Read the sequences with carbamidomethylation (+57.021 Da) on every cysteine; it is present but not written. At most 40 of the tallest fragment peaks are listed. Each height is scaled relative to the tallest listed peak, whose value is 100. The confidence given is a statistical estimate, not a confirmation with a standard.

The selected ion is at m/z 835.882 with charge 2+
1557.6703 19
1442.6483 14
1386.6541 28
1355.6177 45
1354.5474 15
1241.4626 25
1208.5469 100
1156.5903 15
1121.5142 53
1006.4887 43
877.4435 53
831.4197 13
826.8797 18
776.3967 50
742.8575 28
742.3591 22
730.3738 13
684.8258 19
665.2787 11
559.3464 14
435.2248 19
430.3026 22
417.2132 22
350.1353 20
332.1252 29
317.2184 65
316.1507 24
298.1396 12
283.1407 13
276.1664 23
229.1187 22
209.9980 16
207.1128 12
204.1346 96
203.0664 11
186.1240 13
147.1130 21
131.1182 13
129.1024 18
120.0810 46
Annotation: y_1 at 147.1130; y_2 at 204.1346; y_3 at 317.2184; y_4 at 430.3026; y_5 at 559.3464; y_7 at 776.3967; y_8 at 877.4435; y_9 at 1006.4887; y_10 at 1121.5142; y_11 at 1208.5469; y_12 at 1355.6177; y_13 at 1442.6483; y_14 at 1557.6703; b_2 at 229.1187; b_3 at 316.1507; b_6 at 665.2787; b_11 at 1241.4626; b_12 at 1354.5474; y_1-H2O at 129.1024; y_2-H2O at 186.1240; b_3-H2O at 298.1396; precursor-H2O++ at 826.8797; int N(deam)S at 203.0664; int N(deam)SF-H2O at 332.1252; int N(deam)SF at 350.1353; F immonium at 120.0810
Match: LN(deam)SFSDETGCEILGK - 98%
Modifications: deamidation on N2
Chemical formula: C70H111N17O28S
Monoisotopic mass: 1669.7505 Da
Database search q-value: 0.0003
From protein: cysteine synthase (cysM, P72662)
Taxon: Synechocystis sp.
Order not shown by the fragments: G9-C10

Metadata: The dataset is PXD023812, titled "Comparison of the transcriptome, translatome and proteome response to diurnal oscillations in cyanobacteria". Sampled organism(s): Synechocystis sp. PCC 6803 substr. GT-I. Recorded for this sample: strain: PCC 6803 substrain GT-I; material: cells; medium: BG-11; setting: turbidostat photobioreactor, artificial day-night light regime, 7% CO2. Protein digestion was performed with trypsin. Setup: Q Exactive HF, HCD.